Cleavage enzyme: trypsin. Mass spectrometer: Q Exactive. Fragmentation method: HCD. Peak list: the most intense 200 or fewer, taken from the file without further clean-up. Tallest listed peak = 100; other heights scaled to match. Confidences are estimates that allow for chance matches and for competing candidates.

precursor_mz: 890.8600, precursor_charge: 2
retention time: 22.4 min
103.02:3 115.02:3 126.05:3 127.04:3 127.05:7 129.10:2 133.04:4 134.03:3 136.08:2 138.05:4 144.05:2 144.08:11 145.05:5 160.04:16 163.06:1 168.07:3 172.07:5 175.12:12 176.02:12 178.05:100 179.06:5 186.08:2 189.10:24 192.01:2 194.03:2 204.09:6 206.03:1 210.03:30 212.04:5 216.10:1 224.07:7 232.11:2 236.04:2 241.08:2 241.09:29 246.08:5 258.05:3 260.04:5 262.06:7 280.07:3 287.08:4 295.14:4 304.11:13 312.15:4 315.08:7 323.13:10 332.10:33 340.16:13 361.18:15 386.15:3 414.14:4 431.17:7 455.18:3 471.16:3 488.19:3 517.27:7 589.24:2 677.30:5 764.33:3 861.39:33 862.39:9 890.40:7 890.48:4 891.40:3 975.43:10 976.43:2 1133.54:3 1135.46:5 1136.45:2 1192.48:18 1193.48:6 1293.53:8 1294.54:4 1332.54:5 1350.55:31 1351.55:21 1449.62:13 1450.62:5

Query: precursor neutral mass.
It comes to 1779.705 Da, via (m/z − 1.00728) × 2.

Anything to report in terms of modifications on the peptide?
Yes, namely carbamidomethylation on the N-terminus, carbamidomethylation on C2, carbamidomethylation on C7 and carbamidomethylation on C11.

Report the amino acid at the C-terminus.
Arginine [R].

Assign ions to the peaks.
y1 +R (175.12), y3 +GE (361.18), y5 +GV (517.27), y6 +C(cam) (677.30), y7 +S (764.33), y8 +P (861.39), y9 +N (975.43), y10 +C(cam) (1135.46), y11 +G (1192.48), y12 +T (1293.53), y13 +G (1350.55), y14 +V (1449.62), b1 +(cam)-N (172.07), b2 +C(cam) (332.10), b3 +V (431.17), b4 +G (488.19), b5 +T (589.24), y13-H2O (1332.54), b2-NH3 (315.08), b3-NH3 (414.14), b4-NH3 (471.16), a1 (144.08), a2 (304.11), int GTG (216.10), immonium C(cam) (133.04), y8 isotope (862.39), y9 isotope (976.43), y11 isotope (1193.48), y12 isotope (1294.54), y13 isotope (1351.55), y14 isotope (1450.62)

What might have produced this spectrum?
  (cam)-NC(cam)VGTGC(cam)NPSC(cam)GVGER (85%)

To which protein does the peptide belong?
SCO-spondin (BOX15_Mlig000138g1, A0A267FNX5), residues 4664 to 4679; the same sequence is also encoded elsewhere (other genes: 6).

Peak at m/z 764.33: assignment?
m/z 764.33 is assigned as y7, that is, the last 7 residues (SCGVGER), charge 1+.

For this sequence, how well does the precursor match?
Using the theoretical m/z of 890.8616, one obtains an error of -1.8 ppm.

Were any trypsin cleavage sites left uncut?
No site was missed.